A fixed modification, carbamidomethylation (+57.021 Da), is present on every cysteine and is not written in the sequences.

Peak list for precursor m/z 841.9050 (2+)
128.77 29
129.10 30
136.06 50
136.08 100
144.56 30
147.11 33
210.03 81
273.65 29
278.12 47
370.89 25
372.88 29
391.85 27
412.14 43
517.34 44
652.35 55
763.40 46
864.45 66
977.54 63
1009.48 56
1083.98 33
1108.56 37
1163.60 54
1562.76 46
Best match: YNQNGELTMDGISLK (very strong)
Calculated mass: 1681.7981 Da
Bonds covered: 7 of 14
Ions assigned: 147.11 (y1), 517.34 (y5), 763.40 (y7), 864.45 (y8), 977.54 (y9), 1163.60 (y11), 278.12 (b2), 129.10 (y1-H2O), 136.08 (imm. Y)

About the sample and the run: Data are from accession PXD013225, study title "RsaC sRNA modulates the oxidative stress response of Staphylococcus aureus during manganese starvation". The sample was taken from Staphylococcus aureus. Experimental condition: material: cytoplasmic proteins; method: label-free nanoLC-MS/MS. The digest was prepared with trypsin.